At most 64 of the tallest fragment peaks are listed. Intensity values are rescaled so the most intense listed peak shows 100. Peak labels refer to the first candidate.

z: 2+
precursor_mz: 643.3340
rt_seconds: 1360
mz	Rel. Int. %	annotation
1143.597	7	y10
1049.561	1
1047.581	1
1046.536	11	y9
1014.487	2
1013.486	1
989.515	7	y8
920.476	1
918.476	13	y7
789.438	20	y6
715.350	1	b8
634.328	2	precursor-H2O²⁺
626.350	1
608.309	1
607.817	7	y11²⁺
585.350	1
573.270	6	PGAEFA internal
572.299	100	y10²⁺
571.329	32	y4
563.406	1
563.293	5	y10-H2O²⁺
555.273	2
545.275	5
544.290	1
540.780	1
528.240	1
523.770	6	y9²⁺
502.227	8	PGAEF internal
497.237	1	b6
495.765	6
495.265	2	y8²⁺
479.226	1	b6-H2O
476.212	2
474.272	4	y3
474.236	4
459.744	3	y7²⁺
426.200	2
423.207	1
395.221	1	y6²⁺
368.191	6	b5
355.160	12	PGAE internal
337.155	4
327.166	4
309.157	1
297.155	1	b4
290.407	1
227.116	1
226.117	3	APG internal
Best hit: AAPGAEFAPNK[+57.0215]R [0.70]

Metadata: The material is from Homo sapiens. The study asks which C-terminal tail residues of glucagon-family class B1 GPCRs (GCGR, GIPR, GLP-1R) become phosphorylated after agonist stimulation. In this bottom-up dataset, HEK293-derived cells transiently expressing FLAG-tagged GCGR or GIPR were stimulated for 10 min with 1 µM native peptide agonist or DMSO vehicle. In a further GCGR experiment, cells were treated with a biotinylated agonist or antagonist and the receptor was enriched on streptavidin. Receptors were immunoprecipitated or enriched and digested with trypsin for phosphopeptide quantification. The proteins underwent trypsin digestion.